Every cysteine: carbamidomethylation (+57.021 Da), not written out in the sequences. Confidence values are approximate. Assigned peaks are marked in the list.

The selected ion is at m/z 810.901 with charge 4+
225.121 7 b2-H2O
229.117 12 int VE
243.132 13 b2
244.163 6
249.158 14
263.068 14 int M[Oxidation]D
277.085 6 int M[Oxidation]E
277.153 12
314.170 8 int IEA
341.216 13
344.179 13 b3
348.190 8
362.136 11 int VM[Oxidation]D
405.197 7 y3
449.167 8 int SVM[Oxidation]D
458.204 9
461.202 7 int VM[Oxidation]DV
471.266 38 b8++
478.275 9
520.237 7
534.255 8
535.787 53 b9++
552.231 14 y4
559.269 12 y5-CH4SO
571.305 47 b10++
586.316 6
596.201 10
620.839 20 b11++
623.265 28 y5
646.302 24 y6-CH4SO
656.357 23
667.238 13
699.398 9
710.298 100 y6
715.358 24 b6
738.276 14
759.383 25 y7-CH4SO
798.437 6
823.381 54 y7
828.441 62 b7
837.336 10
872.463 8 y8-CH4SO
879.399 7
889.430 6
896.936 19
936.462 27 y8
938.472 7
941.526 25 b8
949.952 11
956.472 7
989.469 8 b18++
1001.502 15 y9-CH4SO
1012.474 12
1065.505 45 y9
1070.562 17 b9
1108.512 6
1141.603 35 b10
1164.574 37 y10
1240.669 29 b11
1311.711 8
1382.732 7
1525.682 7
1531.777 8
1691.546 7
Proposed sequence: [Acetyl]-SITKDQIIEAVSAMSVM[Oxidation]DVVELISAM[Oxidation]EEK
Reliability: tentative, 50%
Close rivals: [Acetyl]-SITKDQIIEAVSAM[Oxidation]SVMDVVELISAM[Oxidation]EEK [tentative, 45%]
Too few site-determining ions to place the modification firmly.
Neutral mass: 3239.575 Da

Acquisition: Cleavage enzyme: trypsin. MS instrument: Orbitrap Fusion Lumos | fragmentation: HCD.